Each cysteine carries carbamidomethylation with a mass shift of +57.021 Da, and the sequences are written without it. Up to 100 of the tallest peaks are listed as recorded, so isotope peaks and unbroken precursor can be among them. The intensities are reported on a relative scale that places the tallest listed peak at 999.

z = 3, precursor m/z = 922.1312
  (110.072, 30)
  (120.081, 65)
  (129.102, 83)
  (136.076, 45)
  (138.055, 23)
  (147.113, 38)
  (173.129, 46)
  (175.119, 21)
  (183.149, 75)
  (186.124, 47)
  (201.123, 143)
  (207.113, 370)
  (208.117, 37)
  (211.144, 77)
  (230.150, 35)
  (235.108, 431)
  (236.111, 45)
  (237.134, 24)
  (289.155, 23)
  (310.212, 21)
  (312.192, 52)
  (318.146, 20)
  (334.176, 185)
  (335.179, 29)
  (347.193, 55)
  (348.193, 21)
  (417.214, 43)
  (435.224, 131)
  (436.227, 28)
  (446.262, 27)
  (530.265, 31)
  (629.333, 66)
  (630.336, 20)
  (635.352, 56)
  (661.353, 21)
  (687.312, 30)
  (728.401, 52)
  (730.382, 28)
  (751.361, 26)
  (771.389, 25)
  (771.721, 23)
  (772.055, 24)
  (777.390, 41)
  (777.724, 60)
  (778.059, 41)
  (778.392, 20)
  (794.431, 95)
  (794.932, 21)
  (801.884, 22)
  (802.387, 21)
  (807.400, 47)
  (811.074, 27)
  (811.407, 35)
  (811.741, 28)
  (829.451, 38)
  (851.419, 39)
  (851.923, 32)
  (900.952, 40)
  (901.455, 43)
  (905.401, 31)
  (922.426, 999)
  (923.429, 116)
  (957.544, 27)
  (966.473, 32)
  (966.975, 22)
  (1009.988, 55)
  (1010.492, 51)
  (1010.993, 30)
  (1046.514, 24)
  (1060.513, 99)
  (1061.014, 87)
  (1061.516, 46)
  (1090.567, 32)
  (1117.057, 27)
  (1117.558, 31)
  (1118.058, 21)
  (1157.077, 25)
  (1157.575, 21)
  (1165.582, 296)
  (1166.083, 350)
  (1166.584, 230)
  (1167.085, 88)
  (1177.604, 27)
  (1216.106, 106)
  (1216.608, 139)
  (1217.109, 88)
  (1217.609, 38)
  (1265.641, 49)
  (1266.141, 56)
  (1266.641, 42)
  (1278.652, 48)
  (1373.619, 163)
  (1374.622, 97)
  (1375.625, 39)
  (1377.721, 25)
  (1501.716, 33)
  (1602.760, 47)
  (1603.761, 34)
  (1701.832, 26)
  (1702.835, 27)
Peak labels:
* 147.113 = y1 +K
* 347.193 = y3 +AE
* 446.262 = y4 +V
* 661.353 = y6 +SQ
* 1046.514 = y9 +QEQ
* 1373.619 = y12 +PDD
* 687.312 = y12++
* 1501.716 = y13 +K
* 751.361 = y13++
* 1602.760 = y14 +T
* 801.884 = y14++
* 1701.832 = y15 +V
* 851.419 = y15++
* 900.952 = y16++ +V
* 966.473 = y17++ +M
* 1009.988 = y18++ +S
* 1060.513 = y19++ +T
* 1117.057 = y20++ +L
* 1165.582 = y21++ +P
* 1216.106 = y22++ +T
* 811.074 = y22+++
* 1265.641 = y23++ +V
* 235.108 = b2 +SF
* 334.176 = b3 +V
* 435.224 = b4 +T
* 129.102 = y1-H2O
* 1157.077 = y21-NH3++
* 417.214 = b4-H2O
* 728.401 = b7-H2O
* 207.113 = a2
* 173.129 = int(VT-CO)
* 183.149 = int(PL-CO)
* 201.123 = int(VT)
* 211.144 = int(PL)
* 230.150 = int(TK)
* 312.192 = int(TPL)
* 318.146 = int(SMV)
* 348.193 = int(FVT)
* 530.265 = int(PLTSM)
* 629.333 = int(PLTSMV)
* 120.081 = Imm-F
* 208.117 = a2 M+1
* 236.111 = b2 M+1
* 335.179 = b3 M+1
* 436.227 = b4 M+1
* 630.336 = int(PLTSMV) M+1
* 802.387 = y14++ M+1
* 811.407 = y22+++ M+1
* 811.741 = y22+++ M+2
* 851.923 = y15++ M+1
* 901.455 = y16++ M+1
* 966.975 = y17++ M+1
* 1010.492 = y18++ M+1
* 1010.993 = y18++ M+2
* 1061.014 = y19++ M+1
* 1061.516 = y19++ M+2
* 1117.558 = y20++ M+1
* 1118.058 = y20++ M+2
* 1157.575 = y21-NH3++ M+1
* 1166.083 = y21++ M+1
* 1166.584 = y21++ M+2
* 1167.085 = y21++ M+3
* 1216.608 = y22++ M+1
* 1217.109 = y22++ M+2
* 1217.609 = y22++ M+3
* 1266.141 = y23++ M+1
* 1266.641 = y23++ M+2
* 1374.622 = y12 M+1
* 1375.625 = y12 M+2
* 1603.761 = y14 M+1
* 1702.835 = y15 M+1
Proposed peptide: SFVTPLTSMVVTKPDDQEQSQVAEK, 99%
Modified residues: none
Formula: C119H194N30O43S
Calculated monoisotopic mass: 2763.3637 Da
Explained intensity: 71%
Source protein: Inter-alpha-trypsin inhibitor heavy chain H4 (ITIH4, Q14624)
Residues: 583-607
Protein's organism: Homo sapiens
Order not shown by the fragments: S1-F2, P14-D16, Q17-Q19, S20-Q21, A23-E24

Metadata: Sample species: Homo sapiens. Sample details: material: blood plasma. MS/MS fragmentation: HCD.